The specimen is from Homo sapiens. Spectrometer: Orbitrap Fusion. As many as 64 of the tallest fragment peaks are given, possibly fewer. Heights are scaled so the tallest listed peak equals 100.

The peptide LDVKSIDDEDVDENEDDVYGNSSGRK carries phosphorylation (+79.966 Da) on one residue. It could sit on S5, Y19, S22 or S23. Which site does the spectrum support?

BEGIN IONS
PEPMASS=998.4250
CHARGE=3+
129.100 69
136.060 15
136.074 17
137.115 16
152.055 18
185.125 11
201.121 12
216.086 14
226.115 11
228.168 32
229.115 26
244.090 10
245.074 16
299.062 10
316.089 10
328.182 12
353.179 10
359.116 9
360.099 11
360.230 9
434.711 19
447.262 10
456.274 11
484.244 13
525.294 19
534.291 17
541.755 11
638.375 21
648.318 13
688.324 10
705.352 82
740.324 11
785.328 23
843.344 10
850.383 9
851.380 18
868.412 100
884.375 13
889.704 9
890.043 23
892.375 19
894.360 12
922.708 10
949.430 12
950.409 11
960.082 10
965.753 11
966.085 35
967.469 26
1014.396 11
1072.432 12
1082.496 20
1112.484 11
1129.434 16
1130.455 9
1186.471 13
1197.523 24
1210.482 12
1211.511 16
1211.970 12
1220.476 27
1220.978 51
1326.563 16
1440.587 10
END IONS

The ions y9 at 967.469, y10 at 1082.496 and y11 at 1197.523 fit S5 and not Y19. Supporting ion data: y7 at 705.352, y9 at 967.469 and y11 at 1197.523. Fit: S5, not S22. On the basis of y7 at 705.352, y9 at 967.469 and y11 at 1197.523, the site that fits is S5, not S23. LDVKS[Phospho]IDDEDVDENEDDVYGNSSGRK, with S5 as the site.

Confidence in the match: firm
Peak annotations: 129.10 y1-H2O | 136.07 Y immonium | 201.12 a2 | 228.17 internal VK | 229.12 b2 | 244.09 internal EN | 245.07 internal DE | 328.18 b3 | 353.18 y7++ | 359.12 internal DEN | 360.10 internal DDE | 360.23 y3 | 434.71 y8++ | 447.26 y4 | 456.27 b4 | 484.24 y9++ | 525.29 b5-H3PO4 | 534.29 y5 | 541.76 y10++ | 638.38 b6-H3PO4 | 688.32 y7-NH3 | 705.35 y7 | 785.33 y14++ | 851.38 b7 | 868.41 y8 | 892.38 y16++ | 965.75 precursor-H3PO4+++ | 966.09 precursor-H3PO4+++ isotope | 967.47 y9 | 1014.40 y18++ | 1082.50 y10 | 1112.48 b10-H3PO4 | 1129.43 y20++ | 1197.52 y11 | 1210.48 b10 | 1220.48 y22-H3PO4++ | 1220.98 y22-H3PO4++ isotope | 1326.56 y12 | 1440.59 y13